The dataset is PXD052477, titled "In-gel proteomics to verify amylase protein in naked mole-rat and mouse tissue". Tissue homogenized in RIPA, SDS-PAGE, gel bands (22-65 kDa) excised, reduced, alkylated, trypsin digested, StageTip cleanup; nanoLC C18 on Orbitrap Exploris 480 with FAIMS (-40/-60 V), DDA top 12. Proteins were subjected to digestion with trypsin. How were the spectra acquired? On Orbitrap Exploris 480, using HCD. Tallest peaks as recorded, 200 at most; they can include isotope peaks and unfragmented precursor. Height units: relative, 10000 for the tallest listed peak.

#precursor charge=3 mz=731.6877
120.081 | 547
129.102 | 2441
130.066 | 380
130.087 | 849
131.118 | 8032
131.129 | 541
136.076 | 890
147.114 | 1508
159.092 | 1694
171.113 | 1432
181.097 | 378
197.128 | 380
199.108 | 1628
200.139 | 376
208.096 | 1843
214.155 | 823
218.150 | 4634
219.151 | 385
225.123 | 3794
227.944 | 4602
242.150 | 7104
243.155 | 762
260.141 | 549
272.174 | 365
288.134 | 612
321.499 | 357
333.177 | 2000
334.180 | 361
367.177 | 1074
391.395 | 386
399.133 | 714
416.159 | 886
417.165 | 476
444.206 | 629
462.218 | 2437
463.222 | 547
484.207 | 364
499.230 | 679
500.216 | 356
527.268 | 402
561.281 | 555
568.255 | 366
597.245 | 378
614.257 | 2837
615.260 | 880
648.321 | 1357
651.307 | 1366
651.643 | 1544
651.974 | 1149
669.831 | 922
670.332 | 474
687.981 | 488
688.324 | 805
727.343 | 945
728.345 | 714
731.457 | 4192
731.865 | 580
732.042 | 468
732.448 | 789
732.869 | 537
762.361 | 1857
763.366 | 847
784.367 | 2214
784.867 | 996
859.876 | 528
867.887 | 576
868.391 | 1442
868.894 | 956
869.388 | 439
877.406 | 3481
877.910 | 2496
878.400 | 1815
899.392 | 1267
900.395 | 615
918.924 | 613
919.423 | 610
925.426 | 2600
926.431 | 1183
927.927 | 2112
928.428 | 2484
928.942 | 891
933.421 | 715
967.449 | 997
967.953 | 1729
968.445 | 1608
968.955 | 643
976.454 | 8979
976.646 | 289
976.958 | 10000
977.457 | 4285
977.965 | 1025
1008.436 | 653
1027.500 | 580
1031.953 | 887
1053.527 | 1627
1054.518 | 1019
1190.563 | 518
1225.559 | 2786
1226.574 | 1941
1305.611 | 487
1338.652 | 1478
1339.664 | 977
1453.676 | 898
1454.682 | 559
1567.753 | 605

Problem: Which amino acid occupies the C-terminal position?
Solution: Lysine, written K.

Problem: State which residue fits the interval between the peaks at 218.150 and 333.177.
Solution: The gap equals 115.027 and corresponds to aspartate (D), which has a residue mass of 115.027.

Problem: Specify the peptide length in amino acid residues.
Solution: 19 residues long.

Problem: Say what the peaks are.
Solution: y1-H2O 129.102, y1-NH3 130.087, Y immonium 136.076, y1 147.114, W immonium 159.092, internal LG 171.113, internal PT-H2O 181.097, internal PT 199.108, y2-H2O 200.139, a2 214.155, y2 218.150, y2+i 219.151, b2-NH3 225.123, b2 242.150, b2+i 243.155, internal TW-CO 260.141, internal TW 288.134, y3 333.177, y3+i 334.180, internal WND 416.159, internal WND+i 417.165, y4-H2O 444.206, y4 462.218, y4+i 463.222, internal PTWN 499.230, y9²⁺ 527.268, y5 561.281, internal PTWND 614.257, internal PTWND+i 615.260, y6 648.321, y17³⁺ 651.307, y17³⁺+i 651.643, y17³⁺+2i 651.974, y12²⁺ 669.831, y12²⁺+i 670.332, y13²⁺ 727.343, y7 762.361, y7+i 763.366, y14²⁺ 784.367, y14²⁺+i 784.867, y15-H2O²⁺ 868.391, y15-H2O²⁺+i 868.894, y15-H2O²⁺+2i 869.388, y15²⁺ 877.406, y15²⁺+i 877.910, y16-H2O²⁺ 918.924, y16-H2O²⁺+i 919.423, y8 925.426, y8+i 926.431, y16²⁺ 927.927, y16²⁺+i 928.428, y17-H2O²⁺ 967.449, y17-NH3²⁺ 967.953, y17²⁺ 976.454, y17²⁺+i 976.958, y17²⁺+2i 977.457, y17²⁺+3i 977.965, y9 1053.527, y11 1225.559, y12 1338.652, y12+i 1339.664, y13 1453.676, y13+i 1454.682

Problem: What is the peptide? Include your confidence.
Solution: LQPTWNDLGDKYNSVEDAK
Match confidence: 99%